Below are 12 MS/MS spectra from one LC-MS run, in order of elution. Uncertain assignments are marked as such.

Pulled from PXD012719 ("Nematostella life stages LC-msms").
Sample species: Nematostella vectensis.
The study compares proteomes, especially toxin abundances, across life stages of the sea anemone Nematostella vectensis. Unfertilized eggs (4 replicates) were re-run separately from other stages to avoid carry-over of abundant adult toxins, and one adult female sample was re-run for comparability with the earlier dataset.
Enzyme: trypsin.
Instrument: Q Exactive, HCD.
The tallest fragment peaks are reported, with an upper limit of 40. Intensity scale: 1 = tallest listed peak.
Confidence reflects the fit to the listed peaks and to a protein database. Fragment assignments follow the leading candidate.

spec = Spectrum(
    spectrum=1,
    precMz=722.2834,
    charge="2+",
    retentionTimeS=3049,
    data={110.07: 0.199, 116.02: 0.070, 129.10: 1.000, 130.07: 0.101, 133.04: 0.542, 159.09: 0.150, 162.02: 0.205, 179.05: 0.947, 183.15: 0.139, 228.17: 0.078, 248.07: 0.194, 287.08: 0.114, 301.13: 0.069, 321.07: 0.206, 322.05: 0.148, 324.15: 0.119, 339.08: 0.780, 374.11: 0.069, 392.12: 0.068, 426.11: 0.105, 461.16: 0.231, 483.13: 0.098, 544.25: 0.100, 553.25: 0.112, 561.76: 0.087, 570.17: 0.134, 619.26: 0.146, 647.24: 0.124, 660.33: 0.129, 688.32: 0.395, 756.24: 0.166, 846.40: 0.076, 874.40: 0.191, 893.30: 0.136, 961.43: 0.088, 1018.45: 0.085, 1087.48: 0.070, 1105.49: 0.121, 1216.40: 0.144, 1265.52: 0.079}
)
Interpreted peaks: {"y1": 179.05, "y2": 339.08, "C(cam) immonium": 133.04, "b5": 688.32, "internal C[+57.0215]YH": 461.16, "y2-18": 321.07, "H immonium": 110.07, "internal SC[+57.0215]": 248.07, "b6": 874.40, "y6": 756.24, "W immonium": 159.09, "y9": 1216.40, "y7": 893.30, "y5": 570.17, "a5": 660.33, "internal C[+57.0215]YHW": 647.24, "b9": 1105.49, "internal HW": 324.15, "b9^2": 553.25, "y3": 426.11, "b9-18^2": 544.25, "y4": 483.13, "b7": 961.43, "b8": 1018.45, "b10": 1265.52, "b2": 228.17, "a6": 846.40, "b9-18": 1087.48, "internal YH": 301.13, "internal SGSC[+57.0215]": 392.12}
Assignment: KVC[+57.0215]YHWSGSC[+57.0215]C[+57.0215]
Probability correct: 0.99
Competing matches: none close

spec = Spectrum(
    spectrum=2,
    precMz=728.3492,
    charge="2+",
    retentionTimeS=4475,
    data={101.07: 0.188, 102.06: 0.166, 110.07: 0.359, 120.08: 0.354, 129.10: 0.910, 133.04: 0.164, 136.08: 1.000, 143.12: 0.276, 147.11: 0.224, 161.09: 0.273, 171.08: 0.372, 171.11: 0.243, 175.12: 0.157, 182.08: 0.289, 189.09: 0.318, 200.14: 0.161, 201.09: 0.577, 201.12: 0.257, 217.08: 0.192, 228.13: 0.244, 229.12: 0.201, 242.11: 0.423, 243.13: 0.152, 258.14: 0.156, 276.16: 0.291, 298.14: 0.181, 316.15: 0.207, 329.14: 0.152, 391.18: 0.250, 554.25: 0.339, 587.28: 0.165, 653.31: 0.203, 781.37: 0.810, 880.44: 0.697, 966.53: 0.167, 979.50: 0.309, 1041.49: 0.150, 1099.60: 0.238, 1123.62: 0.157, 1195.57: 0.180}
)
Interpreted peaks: {"Y immonium": 136.08, "y1-18": 129.10, "y7": 781.37, "y8": 880.44, "b3-18": 242.11, "b2-18": 171.08, "y4": 554.25, "b2": 189.09, "y9": 979.50, "y2": 276.16, "internal AV-28": 143.12, "a2": 161.09, "internal EV-28": 201.12, "y3": 391.18, "internal VGA": 228.13, "internal AV": 171.11, "y1": 147.11, "internal SEV": 316.15, "y5": 653.31, "internal EV": 229.12, "internal SE": 217.08, "internal SEV-18": 298.14, "y11": 1195.57, "E immonium": 102.06, "y2-18": 258.14, "b4-18": 329.14}
Assignment: TSASEVVGAVYDEK isolated at M+1
Probability correct: 0.90
Competing matches: none close

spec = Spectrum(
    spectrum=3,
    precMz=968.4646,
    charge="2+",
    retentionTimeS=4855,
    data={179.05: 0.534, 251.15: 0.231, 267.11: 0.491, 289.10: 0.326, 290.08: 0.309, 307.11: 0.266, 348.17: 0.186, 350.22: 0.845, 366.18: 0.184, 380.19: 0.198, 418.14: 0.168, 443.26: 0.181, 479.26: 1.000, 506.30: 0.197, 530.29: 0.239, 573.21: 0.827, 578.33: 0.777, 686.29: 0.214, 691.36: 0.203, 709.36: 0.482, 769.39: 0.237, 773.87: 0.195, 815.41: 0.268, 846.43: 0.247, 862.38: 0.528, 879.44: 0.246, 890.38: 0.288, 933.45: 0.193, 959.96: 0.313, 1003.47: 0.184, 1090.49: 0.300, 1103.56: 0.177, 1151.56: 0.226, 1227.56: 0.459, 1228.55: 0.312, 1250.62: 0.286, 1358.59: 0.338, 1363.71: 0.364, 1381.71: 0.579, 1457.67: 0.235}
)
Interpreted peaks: {"b4": 479.26, "b3": 350.22, "y4": 573.21, "b5": 578.33, "y1": 179.05, "y14^2": 862.38, "internal HE": 267.11, "b6": 709.36, "y10": 1227.56, "b12": 1363.71, "y11": 1358.59, "y2-18": 289.10, "precursor-17^2": 959.96, "y2-17": 290.08, "y9": 1090.49, "y7": 890.38, "b11": 1250.62, "b14^2": 815.41, "y2": 307.11, "b7": 846.43, "b15^2": 879.44, "y12": 1457.67, "internal IH": 251.15, "y5": 686.29, "b6-18": 691.36, "internal IHE": 380.19, "b8": 933.45, "internal HEV-18": 348.17, "internal HEV": 366.18, "y8": 1003.47, "b10": 1103.56, "y3-18": 418.14}
Assignment: VIHEVMHSLGFLHEQC[+57.0215]
Probability correct: 0.99
Competing matches: none close

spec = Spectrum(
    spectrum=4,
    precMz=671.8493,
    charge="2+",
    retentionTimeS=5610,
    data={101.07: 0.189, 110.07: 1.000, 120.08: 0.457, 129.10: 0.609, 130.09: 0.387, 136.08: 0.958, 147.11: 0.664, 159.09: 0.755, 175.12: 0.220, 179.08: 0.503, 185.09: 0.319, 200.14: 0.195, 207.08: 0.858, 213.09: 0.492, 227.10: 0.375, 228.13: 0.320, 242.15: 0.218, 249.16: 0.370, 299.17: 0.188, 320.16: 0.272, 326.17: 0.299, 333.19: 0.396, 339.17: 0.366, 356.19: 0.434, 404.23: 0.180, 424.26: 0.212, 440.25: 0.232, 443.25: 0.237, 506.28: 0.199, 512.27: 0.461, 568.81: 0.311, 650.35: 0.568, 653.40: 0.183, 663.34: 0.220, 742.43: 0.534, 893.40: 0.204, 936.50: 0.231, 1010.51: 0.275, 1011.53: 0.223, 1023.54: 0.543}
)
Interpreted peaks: {"H immonium": 110.07, "Y immonium": 136.08, "b1": 207.08, "W immonium": 159.09, "y1": 147.11, "y1-18": 129.10, "y10": 1023.54, "y7": 742.43, "a1": 179.08, "y10^2": 512.27, "y2": 333.19, "y1-17": 130.09, "y11^2": 568.81, "b10": 1010.51, "b2": 320.16, "y8^2": 440.25, "y9": 936.50, "precursor-17^2": 663.34, "y3": 404.23}
Assignment: [+43.0058]-YISGHGPLAAWK
Probability correct: 0.90
Competing matches: none close

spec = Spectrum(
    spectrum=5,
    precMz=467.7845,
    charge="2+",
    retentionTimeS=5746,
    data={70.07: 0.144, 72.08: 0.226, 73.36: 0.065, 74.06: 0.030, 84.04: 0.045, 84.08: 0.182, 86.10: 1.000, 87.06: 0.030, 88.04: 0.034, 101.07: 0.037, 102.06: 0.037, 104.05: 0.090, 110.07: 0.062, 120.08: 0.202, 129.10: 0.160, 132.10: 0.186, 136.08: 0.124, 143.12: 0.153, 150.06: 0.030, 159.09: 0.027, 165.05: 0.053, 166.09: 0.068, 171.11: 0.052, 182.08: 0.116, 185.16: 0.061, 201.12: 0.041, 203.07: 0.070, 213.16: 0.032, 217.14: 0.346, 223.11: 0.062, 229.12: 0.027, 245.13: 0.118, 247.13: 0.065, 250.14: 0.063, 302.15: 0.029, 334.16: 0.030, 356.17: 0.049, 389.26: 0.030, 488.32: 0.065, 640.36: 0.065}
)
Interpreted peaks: {"L/I immonium": 86.10, "V immonium": 72.08, "F immonium": 120.08, "y1": 132.10, "K-17 immonium": 84.08, "internal SD": 203.07, "y2": 247.13, "b4": 488.32, "internal IV-28": 185.16, "internal IS": 201.12, "D immonium": 88.04, "internal IV": 213.16, "b3": 389.26, "y3": 334.16, "y2-18": 229.12}
Assignment: KFIVISDL
Probability correct: 0.75
Competing matches: something else (confidence 0.25)

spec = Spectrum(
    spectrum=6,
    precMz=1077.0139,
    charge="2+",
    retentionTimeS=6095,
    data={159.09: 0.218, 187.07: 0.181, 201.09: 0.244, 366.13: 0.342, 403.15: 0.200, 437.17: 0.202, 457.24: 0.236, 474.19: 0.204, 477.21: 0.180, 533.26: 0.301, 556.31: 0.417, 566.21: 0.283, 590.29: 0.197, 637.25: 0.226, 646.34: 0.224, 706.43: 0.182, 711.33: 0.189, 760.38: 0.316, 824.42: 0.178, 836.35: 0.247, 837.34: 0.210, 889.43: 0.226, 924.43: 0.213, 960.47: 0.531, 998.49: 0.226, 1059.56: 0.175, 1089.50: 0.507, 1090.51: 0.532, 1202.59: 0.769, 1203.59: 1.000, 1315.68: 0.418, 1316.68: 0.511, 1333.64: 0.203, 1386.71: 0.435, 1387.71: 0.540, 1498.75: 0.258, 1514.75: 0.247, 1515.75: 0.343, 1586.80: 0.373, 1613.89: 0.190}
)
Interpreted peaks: {"y10 M+1": 1203.59, "y10": 1202.59, "y12 M+1": 1387.71, "y9 M+1": 1090.51, "y8": 960.47, "y11 M+1": 1316.68, "y9": 1089.50, "y12": 1386.71, "y11": 1315.68, "b3": 366.13, "y6": 760.38, "y4": 533.26, "b5": 566.21, "b8": 836.35, "internal AE": 201.09, "y7": 889.43, "b6": 637.25, "y5": 646.34, "b4": 437.17, "internal SDAE": 403.15, "internal DA": 187.07}
Assignment: YSDAEAQAILEAENLQEEK isolated at M+2
Probability correct: 0.90
Competing matches: YSDAEAQ[+0.9840]AILEAENLQEEK isolated at M+1 (confidence 0.05)
Either deamidation, or the instrument picked a heavier isotope.

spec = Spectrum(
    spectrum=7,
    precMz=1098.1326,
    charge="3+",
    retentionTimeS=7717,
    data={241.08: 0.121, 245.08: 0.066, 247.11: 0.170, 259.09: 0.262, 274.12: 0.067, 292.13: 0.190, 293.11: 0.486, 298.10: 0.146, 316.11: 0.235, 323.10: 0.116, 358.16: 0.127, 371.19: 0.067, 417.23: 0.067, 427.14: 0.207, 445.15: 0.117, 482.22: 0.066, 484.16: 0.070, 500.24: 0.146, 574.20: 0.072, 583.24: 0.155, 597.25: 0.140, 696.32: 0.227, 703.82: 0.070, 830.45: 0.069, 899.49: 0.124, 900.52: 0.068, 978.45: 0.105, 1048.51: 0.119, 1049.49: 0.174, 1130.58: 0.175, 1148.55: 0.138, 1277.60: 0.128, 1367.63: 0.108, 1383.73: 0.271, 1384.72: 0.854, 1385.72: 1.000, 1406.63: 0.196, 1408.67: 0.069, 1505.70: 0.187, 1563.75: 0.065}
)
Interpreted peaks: {"y2-18": 293.11, "internal EEG": 316.11, "b12": 1406.63, "b13": 1505.70, "internal EEG-18": 298.10, "b5": 500.24, "b10": 1148.55, "b11": 1277.60, "b3": 358.16, "internal EEEG": 445.15, "b12^2": 703.82, "internal DLAA": 371.19, "b2": 245.08, "b5-18": 482.22}
Assignment: EDLAALEKDYEEVGVDSVEEEGEEEGEEY isolated at M+2
Probability correct: 0.90
Competing matches: none close

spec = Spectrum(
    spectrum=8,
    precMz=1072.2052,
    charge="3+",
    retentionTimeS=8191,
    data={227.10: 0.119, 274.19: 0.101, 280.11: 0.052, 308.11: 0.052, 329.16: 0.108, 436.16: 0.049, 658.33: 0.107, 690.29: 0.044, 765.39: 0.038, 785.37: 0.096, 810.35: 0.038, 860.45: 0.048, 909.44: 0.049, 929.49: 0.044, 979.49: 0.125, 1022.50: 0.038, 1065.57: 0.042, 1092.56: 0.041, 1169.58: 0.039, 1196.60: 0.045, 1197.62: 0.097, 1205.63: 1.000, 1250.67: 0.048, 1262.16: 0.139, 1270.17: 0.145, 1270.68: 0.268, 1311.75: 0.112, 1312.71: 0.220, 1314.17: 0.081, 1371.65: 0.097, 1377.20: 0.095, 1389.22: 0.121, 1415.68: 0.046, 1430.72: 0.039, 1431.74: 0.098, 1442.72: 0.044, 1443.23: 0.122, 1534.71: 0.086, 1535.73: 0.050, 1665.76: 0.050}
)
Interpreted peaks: {"y22^2": 1205.63, "y24^2": 1312.71, "y23^2": 1262.16, "y18^2": 979.49, "internal PE": 227.10, "b3": 329.16, "y2": 274.19, "b7-18": 785.37, "y25^2": 1377.20, "y22-18^2": 1196.60, "y12": 1442.72, "b6": 690.29, "y7": 929.49, "y20^2": 1092.56, "y13^2": 765.39}
Assignment: AAWMETLPELLGQSGVSPTLSDRSPWEVR isolated at M+2
Probability correct: 0.90
Competing matches: none close

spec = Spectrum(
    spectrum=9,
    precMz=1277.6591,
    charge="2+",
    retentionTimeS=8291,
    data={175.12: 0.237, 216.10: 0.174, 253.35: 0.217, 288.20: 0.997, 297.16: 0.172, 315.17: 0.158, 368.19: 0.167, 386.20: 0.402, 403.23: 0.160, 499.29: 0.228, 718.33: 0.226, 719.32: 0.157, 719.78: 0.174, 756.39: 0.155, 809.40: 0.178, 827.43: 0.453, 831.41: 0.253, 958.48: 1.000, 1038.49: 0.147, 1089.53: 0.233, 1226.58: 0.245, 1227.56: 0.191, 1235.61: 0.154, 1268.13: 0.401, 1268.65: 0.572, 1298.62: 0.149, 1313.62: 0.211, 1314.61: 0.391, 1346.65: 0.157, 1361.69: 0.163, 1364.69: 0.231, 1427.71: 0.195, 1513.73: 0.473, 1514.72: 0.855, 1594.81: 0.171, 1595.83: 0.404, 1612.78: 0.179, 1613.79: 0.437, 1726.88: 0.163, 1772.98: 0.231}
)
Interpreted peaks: {"y8": 958.48, "y2": 288.20, "y13 M+1": 1514.72, "y13": 1513.73, "b9": 827.43, "y14 M+1": 1613.79, "b5": 386.20, "precursor-17^2": 1268.13, "y10": 1226.58, "y1": 175.12, "y9": 1089.53, "b6": 499.29, "y11": 1313.62, "y14": 1612.78, "b4-18": 297.16, "b16": 1594.81, "b5-18": 368.19, "y3": 403.23, "b4": 315.17, "b8": 756.39}
Assignment: AATAALEQALVSLSHMPTLEDDLR isolated at M+2
Probability correct: 0.99
Competing matches: none close

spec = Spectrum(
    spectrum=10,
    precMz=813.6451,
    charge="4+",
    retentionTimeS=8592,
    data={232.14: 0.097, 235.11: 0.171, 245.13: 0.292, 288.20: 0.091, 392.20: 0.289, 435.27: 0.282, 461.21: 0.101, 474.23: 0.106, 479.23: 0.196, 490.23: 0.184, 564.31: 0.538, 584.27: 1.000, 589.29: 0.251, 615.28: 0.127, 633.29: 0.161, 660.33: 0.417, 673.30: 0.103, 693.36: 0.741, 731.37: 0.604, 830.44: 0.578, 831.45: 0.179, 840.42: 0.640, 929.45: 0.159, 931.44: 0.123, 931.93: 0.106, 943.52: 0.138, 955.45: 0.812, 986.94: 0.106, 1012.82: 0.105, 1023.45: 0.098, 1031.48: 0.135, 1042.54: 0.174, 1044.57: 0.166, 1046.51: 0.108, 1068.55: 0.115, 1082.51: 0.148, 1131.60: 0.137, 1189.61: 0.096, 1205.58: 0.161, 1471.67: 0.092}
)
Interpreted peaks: {"y7": 955.45, "y5": 693.36, "y6": 840.42, "y4": 564.31, "b7-18^2": 392.20, "y3": 435.27, "b9": 1042.54, "b22^2": 1205.58, "b8": 929.45, "b20-18^2": 1082.51, "y16^2": 931.44, "y8": 1068.55, "y17-17^2": 986.94, "b6": 673.30, "b10": 1189.61, "y13": 1471.67, "y2": 288.20}
Assignment: LTDDEVKQLFAQFDKDGSGSLDFEEFLR isolated at M+2
Probability correct: 0.85
Competing matches: LTDDEVKQLFAQ[+0.9840]FDKDGSGSLDFEEFLR isolated at M+1 (confidence 0.05)
Either deamidation, or the instrument picked a heavier isotope.

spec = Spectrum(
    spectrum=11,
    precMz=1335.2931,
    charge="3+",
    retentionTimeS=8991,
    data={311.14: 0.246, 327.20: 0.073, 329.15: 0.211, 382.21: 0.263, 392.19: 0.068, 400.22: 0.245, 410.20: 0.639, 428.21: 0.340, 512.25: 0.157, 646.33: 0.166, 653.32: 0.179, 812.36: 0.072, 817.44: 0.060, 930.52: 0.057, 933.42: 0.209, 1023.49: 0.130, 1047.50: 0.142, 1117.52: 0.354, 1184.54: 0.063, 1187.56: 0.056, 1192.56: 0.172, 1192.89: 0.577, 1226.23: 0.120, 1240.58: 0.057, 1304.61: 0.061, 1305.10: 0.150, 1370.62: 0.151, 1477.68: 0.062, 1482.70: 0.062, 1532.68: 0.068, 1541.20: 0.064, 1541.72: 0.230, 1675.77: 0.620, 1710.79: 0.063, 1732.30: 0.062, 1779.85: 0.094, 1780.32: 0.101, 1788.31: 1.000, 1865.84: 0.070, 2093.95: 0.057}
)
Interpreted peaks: {"y33^2": 1788.31, "b5-18": 410.20, "y31^2": 1675.77, "b5": 428.21, "b4-18": 311.14, "a5": 400.22, "y28^2 M+1": 1541.72, "b4": 329.15, "y16^2": 933.42, "b7": 653.32, "y5": 646.33, "y8^2": 512.25, "y24^2 M+1": 1305.10, "y18^2": 1047.50, "y8": 1023.49, "y14^2": 812.36, "y16": 1865.84, "y28-17^2": 1532.68, "y28^2": 1541.20, "y12-18": 1477.68, "y24^2": 1304.61, "y18": 2093.95, "y22^2": 1240.58}
Assignment: SPGSVPQPGDQTLMGALASDIDIEGAEVEDYVDEEGRR isolated at M+1
Probability correct: 0.90
Competing matches: none close

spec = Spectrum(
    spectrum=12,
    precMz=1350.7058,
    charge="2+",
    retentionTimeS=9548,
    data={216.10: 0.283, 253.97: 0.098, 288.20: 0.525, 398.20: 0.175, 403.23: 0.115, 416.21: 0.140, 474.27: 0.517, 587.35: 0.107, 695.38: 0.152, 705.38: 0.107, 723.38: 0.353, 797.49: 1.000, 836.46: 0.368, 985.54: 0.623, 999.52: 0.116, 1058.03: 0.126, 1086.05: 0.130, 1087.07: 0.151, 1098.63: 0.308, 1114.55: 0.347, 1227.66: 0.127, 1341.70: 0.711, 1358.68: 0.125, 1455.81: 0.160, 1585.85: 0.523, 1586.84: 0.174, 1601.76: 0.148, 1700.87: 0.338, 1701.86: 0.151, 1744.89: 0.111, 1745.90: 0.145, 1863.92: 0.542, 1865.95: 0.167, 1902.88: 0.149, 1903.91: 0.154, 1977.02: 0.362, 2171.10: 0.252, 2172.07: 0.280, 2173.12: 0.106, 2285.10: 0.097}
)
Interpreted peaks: {"y7": 797.49, "y12": 1341.70, "y9": 985.54, "y16": 1863.92, "y2": 288.20, "y14": 1585.85, "y4": 474.27, "b8": 836.46, "y17": 1977.02, "b7": 723.38, "b10": 1114.55, "y15": 1700.87, "y10": 1098.63, "b2": 216.10, "y19": 2171.10, "b4-18": 398.20, "a7": 695.38, "b17": 1902.88, "b14": 1601.76, "b4": 416.21, "y19^2": 1086.05, "y11": 1227.66, "b12": 1358.68, "b9": 999.52, "y3": 403.23, "y5": 587.35, "b7-18": 705.38}
Assignment: TNLSIGHLYDMLNELGMPLIADRL isolated at M+1
Probability correct: 0.99
Competing matches: none close